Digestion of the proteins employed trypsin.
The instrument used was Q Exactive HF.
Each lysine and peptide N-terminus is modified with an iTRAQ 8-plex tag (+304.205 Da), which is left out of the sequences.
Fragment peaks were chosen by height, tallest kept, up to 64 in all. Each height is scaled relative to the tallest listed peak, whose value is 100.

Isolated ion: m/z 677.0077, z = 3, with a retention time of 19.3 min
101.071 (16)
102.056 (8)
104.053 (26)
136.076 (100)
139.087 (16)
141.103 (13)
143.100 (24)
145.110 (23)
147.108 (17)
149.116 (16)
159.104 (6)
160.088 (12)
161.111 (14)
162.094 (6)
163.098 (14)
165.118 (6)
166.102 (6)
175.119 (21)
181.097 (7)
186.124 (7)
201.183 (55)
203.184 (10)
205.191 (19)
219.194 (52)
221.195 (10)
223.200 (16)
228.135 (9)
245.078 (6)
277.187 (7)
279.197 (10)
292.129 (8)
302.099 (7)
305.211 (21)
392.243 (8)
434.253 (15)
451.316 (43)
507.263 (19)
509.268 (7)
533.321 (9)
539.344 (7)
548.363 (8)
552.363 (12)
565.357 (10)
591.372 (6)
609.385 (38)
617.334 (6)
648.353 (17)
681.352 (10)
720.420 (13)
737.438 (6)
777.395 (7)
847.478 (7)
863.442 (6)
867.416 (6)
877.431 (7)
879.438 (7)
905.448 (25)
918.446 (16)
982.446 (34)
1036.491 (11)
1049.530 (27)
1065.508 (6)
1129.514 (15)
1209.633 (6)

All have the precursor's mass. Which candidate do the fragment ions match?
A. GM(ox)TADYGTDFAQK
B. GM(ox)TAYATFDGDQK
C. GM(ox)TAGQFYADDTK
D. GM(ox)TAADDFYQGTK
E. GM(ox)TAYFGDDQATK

Select D (GM(ox)TAADDFYQGTK). Matching b and y ions: 4 for A, 4 for B, 4 for C, 9 for D and 4 for E.

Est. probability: 99%
Fragment annotation: y1 451.316; y2 552.363; y3 609.385; y4 737.438; b2 509.268; b4 681.352; b6 867.416; b7 982.446; b8 1129.514; y3-H2O 591.372; y4-NH3 720.420; b7-CH4SO 918.446; b8-CH4SO 1065.508; internal ADD 302.099; immonium Q 101.071; immonium M 104.053; immonium Y 136.076; intact tag 305.211